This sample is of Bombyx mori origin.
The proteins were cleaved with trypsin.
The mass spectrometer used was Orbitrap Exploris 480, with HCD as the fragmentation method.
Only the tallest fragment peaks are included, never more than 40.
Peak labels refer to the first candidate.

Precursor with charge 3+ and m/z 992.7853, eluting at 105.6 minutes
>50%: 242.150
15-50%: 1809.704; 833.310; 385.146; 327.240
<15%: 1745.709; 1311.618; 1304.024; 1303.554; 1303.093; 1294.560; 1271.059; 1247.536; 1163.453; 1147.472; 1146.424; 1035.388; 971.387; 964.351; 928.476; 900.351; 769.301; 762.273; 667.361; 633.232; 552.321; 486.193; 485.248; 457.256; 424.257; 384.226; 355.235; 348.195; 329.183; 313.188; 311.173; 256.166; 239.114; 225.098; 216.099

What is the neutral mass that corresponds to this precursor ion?
By the relation M = (m/z − 1.00728) × 3, M is 2975.334 Da.

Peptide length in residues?
27 amino acid residues.

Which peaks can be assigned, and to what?
y(3) +HND 385.146; y(4) +T 486.193; y(5) +M[Oxidation] 633.232; y(6) +E 762.273; y(7) +A 833.310; y(8) +M 964.351; y(9) +A 1035.388; y(10) +Q 1163.453; y(16) 1809.704; y(20)^2+ 1147.472; y(22)^2+ +SI 1247.536; b(3) +VAA 242.150; b(4) +I 355.235; y(8)-CH4SO 900.351; y(9)-CH4SO 971.387; y(10)-NH3 1146.424; b(6)-H2O 552.321; a(4) 327.240; internal-QS 216.099; internal-SH 225.098; internal-TH 239.114; internal-AAI 256.166; internal-IQS-H2O 311.173; internal-AIQ 313.188; internal-IQS 329.183; internal-SIF 348.195; internal-AAIQ 384.226; internal-FISH 485.248

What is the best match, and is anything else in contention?
VAAIQSIFISHPTGEMMQAMAEM[Oxidation]THND (prob. 99%)

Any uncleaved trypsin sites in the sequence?
Zero.